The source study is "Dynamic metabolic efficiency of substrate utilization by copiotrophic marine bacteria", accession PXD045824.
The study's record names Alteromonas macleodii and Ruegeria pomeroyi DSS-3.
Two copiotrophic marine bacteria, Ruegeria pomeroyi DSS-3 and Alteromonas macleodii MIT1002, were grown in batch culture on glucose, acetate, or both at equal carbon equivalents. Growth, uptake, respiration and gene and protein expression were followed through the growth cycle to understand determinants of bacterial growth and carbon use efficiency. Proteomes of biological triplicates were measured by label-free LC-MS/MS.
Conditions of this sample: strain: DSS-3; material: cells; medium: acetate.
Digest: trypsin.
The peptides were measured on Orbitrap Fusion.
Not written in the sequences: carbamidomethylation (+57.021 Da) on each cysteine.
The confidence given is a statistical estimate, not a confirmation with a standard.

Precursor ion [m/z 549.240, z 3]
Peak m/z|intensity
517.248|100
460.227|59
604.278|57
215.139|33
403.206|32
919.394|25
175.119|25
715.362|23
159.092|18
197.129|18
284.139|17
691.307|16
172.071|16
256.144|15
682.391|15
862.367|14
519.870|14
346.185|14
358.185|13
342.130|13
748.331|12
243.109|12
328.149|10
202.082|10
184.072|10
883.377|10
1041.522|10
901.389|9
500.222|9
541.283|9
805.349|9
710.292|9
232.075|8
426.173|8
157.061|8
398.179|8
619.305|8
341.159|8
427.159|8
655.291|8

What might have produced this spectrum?
AGNSGGPWGGGGSSGGGGNR
Match confidence: almost certain
Next best: n/a

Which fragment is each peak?
159.092 imm. W
172.071 int. GN
175.119 y1
184.072 int. NS-H2O
202.082 int. NS
243.109 b3
256.144 int. PW-CO
284.139 int. PW
341.159 int. GPW
346.185 y3
398.179 int. GGPW
403.206 y4
426.173 b6-H2O
427.159 b6-NH3
460.227 y5
500.222 y6-NH3
517.248 y6
604.278 y7
691.307 y8
710.292 b8-NH3
748.331 y9
805.349 y10
862.367 y11
901.389 y12-H2O
919.394 y12

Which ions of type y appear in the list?
y1, y3, y4, y5, y6, y7, y8, y9, y10, y11 and y12.

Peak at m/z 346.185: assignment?
At m/z 346.185: y3, corresponding to the last 3 residues (GNR), charge 1+.

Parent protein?
Protein HflK (SPO1329, Q5LTT3, Ruegeria pomeroyi), residues 2 to 21.

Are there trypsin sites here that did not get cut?
Missed sites: 0.